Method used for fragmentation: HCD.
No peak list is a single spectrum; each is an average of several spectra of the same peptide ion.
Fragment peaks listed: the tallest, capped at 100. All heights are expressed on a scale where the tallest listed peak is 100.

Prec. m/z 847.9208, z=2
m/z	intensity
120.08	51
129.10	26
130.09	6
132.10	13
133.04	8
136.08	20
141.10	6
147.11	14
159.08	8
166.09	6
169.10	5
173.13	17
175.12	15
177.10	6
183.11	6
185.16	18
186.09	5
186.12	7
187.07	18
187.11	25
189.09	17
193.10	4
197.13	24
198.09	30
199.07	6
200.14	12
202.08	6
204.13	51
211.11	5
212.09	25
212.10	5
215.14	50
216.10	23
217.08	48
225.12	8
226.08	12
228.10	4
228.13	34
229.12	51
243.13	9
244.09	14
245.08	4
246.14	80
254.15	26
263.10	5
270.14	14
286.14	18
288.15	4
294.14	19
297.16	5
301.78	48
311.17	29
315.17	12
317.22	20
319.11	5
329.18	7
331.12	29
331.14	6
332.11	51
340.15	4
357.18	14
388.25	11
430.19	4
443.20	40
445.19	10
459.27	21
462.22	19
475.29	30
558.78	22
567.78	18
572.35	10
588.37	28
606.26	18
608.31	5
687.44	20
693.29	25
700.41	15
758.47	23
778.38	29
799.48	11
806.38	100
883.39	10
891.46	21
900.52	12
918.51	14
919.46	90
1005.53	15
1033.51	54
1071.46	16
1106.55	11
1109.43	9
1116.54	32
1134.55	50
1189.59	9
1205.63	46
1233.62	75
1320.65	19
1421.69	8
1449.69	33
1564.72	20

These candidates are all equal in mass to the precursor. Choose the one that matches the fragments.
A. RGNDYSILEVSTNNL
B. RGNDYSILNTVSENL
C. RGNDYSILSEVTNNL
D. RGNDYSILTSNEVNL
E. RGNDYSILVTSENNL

RGNDYSILNTVSENL, choice B. Matched fragment ions of the b and y series: 8 for A, 14 for B, 8 for C, 8 for D and 8 for E.

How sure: high
What each peak is: 132.10 -> y1; 136.08 -> imm(Y); 228.13 -> y2-H2O; 229.12 -> y2-NH3; 246.14 -> y2; 270.14 -> int(TVS-H2O); 288.15 -> int(TVS); 297.16 -> int(NTV-H2O); 311.17 -> int(LNT-H2O); 315.17 -> int(NTV); 329.18 -> int(LNT); 331.12 -> int(SEN); 357.18 -> y3-H2O; 430.19 -> int(VSEN); 443.20 -> b4; 445.19 -> y4-NH3; 462.22 -> y4; 558.78 -> b10-H2O++; 567.78 -> b10++; 606.26 -> b5; 608.31 -> b11-H2O++; 693.29 -> b6; 778.38 -> a7; 806.38 -> b7; 891.46 -> a8; 919.46 -> b8; 1033.51 -> b9; 1106.55 -> a10; 1116.54 -> b10-H2O; 1134.55 -> b10; 1205.63 -> a11; 1233.62 -> b11; 1320.65 -> b12; 1421.69 -> a13; 1449.69 -> b13